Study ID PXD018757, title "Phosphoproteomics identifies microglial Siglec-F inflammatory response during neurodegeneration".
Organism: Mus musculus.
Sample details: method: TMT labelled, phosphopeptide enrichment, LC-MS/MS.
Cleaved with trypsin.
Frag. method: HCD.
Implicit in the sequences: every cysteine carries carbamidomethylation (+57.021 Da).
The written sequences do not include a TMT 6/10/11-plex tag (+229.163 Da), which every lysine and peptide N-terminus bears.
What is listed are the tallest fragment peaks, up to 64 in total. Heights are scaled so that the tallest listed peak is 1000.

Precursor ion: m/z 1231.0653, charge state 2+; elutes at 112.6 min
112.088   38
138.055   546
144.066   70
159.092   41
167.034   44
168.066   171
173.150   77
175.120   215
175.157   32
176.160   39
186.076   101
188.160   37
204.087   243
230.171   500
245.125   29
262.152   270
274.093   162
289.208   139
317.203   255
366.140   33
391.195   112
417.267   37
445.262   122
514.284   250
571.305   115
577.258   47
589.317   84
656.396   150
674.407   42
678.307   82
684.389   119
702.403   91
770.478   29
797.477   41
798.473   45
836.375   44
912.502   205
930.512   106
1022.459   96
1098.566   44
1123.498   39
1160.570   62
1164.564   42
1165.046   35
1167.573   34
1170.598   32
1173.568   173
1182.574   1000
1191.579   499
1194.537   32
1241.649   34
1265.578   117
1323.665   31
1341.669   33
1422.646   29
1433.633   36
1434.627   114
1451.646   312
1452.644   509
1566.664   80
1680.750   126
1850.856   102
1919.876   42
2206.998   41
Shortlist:
1. SQS(+79.97)GILDGEAATWSATGEESR, probability 0.99
PTMs: phosphorylation on S3
Bond coverage: 14 of 20
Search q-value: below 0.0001
Observed mass: 2460.116 Da
Order not fixed by the main ion series: S3-L6, G8-E9, S14-A15, G17-E18
Ions assigned: 175.120 -> y1; 262.152 -> y2; 391.195 -> y3; 577.258 -> y5; 678.307 -> y6; 836.375 -> y8; 1022.459 -> y9; 1123.498 -> y10; 1194.537 -> y11; 1265.578 -> y12; 1451.646 -> y14; 1566.664 -> y15; 317.203 -> b1; 445.262 -> b2; 245.125 -> y2-NH3; 1433.633 -> y14-H2O; 1434.627 -> y14-NH3; 514.284 -> b3-H3PO4; 571.305 -> b4-H3PO4; 684.389 -> b5-H3PO4; 797.477 -> b6-H3PO4; 912.502 -> b7-H3PO4; 1098.566 -> b9-H3PO4; 1422.646 -> b12-NH3; 289.208 -> a1; 417.267 -> a2; 112.088 -> Imm-R-NH3; 159.092 -> Imm-W; 230.171 -> intact tag; 1452.644 -> y14+i